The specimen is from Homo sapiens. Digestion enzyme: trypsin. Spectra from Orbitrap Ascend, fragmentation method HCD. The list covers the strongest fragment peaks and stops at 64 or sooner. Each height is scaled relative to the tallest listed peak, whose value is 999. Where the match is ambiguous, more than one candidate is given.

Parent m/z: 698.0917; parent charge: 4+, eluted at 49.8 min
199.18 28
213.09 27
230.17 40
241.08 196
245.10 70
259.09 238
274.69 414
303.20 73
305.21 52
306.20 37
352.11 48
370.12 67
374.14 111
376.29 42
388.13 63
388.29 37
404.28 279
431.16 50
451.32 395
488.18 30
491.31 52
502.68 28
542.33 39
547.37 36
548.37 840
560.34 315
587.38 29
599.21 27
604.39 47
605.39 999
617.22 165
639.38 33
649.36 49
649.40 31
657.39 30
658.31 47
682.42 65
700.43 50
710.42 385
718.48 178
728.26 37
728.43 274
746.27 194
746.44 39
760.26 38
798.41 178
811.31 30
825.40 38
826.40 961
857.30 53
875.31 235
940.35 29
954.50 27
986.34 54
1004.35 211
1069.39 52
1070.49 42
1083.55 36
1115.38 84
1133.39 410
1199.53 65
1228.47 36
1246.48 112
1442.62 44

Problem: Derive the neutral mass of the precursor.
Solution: Taking the proton mass 1.00728 off the m/z and then multiplying by 4 gives 2788.338 Da.

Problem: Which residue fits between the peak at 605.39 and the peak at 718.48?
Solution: The step is 113.09; leucine or isoleucine (L/I) has residue mass 113.08 and matches it.

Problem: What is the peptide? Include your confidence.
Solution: (+304.21)-VSS(+79.97)PAPM(+15.99)EGGEEEEELLGPK(+304.21) (secure)

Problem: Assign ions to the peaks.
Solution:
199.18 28 unknown
213.09 27 unknown
230.17 40 unknown
241.08 196 internal EE-H2O
245.10 70 internal PM(+15.99)
259.09 238 internal EE
274.69 414 y2++
303.20 73 y3++
305.21 52 tag ion
306.20 37 unknown
352.11 48 unknown
370.12 67 internal EEE-H2O
374.14 111 internal PM(+15.99)E
376.29 42 a1
388.13 63 internal EEE
388.29 37 unknown
404.28 279 b1
431.16 50 internal PM(+15.99)EG
451.32 395 y1
488.18 30 internal PM(+15.99)EGG
491.31 52 b2
502.68 28 unknown
542.33 39 unknown
547.37 36 unknown
548.37 840 y2
560.34 315 b3-H3PO4
587.38 29 y3-H2O
599.21 27 unknown
604.39 47 unknown
605.39 999 y3
617.22 165 internal PM(+15.99)EGGE
639.38 33 unknown
649.36 49 unknown
649.40 31 unknown
657.39 30 b4-H3PO4
658.31 47 b3
682.42 65 unknown
700.43 50 unknown
710.42 385 unknown
718.48 178 y4
728.26 37 unknown
728.43 274 b5-H3PO4
746.27 194 unknown
746.44 39 unknown
760.26 38 unknown
798.41 178 a5
811.31 30 unknown
825.40 38 unknown
826.40 961 b5
857.30 53 unknown
875.31 235 unknown
940.35 29 unknown
954.50 27 unknown
986.34 54 unknown
1004.35 211 unknown
1069.39 52 unknown
1070.49 42 b7
1083.55 36 unknown
1115.38 84 unknown
1133.39 410 unknown
1199.53 65 b8
1228.47 36 unknown
1246.48 112 unknown
1442.62 44 b11